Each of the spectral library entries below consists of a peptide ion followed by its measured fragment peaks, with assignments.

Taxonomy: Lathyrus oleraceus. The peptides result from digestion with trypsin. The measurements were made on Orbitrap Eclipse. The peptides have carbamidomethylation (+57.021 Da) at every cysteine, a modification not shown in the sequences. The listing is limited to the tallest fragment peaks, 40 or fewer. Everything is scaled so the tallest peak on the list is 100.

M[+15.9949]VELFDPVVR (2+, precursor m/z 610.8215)
110.096 1
120.081 3 imm. F
127.086 2
138.091 1
155.118 13
175.119 7 y1
183.113 4 b2-CH4SO
197.128 2 internal-PV
215.139 1
219.116 61 a2
247.111 23 b2
257.161 1 y2-NH3
274.187 2 y2
284.124 4
294.145 2
312.156 8 b3-CH4SO
352.187 3
358.144 2 b3-H2O
376.154 34 b3
425.240 3 b4-CH4SO
453.283 4 y4-NH3
461.244 1 a4
470.309 100 y4
489.238 5 b4
492.762 3
542.296 9
547.288 1
569.817 3
578.822 8 prec-CH4SO++
585.336 16 y5
602.306 2 prec-NH3++
614.283 2
687.333 1 b6-CH4SO
732.404 35 y6
845.487 37 y7
956.518 9 y8-H2O
974.529 59 y8
984.513 1
1073.597 6 y9
1083.581 10
Confidence: very high, 99%

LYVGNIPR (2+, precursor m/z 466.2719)
84.044 2
84.080 2
86.096 22 imm. L/I
87.055 1 imm. N
120.080 5
129.102 3
136.075 56 imm. Y
147.113 1
175.119 4 y1
181.499 1
212.139 1
235.144 7 internal-YV-CO
249.160 65 a2
255.145 13 y2-NH3
263.139 1 internal-YV
271.140 4 internal-VGN
272.172 10 y2
277.155 21 b2
356.229 2
384.225 2 internal-VGNI
385.256 2 y3
423.235 1
499.299 6 y4
514.265 1
539.294 1 y5-NH3
556.321 59 y5
570.304 2
628.306 2
638.362 2 y6-NH3
655.389 100 y6
699.345 1
818.452 19 y7
Confidence: very high, 99%

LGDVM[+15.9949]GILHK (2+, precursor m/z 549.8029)
84.044 16
84.080 36 imm. K-NH3
86.096 64 imm. L/I
110.071 14 imm. H
120.081 26
129.102 48 y1-H2O
130.086 30 y1-NH3
136.075 100
143.118 76 a2
147.044 13
147.113 48 y1
171.113 24 b2
181.097 24
187.108 13
276.156 17
284.173 21 y2
286.141 43 b3
345.215 15
391.185 21
397.258 14 y3
407.238 18 y7++
461.265 15 y9-CH4SO++
493.262 25 y9++
511.327 14
517.805 15 prec-CH4SO++
555.349 15
567.365 35 y5
650.402 21 y6-CH4SO
652.340 16
714.402 38 y6
725.376 15
726.375 22
808.499 19
813.471 15 y7
839.458 23
864.430 19
921.523 20 y9-CH4SO
928.436 28
952.538 16
985.520 25 y9
Confidence: very high, 99%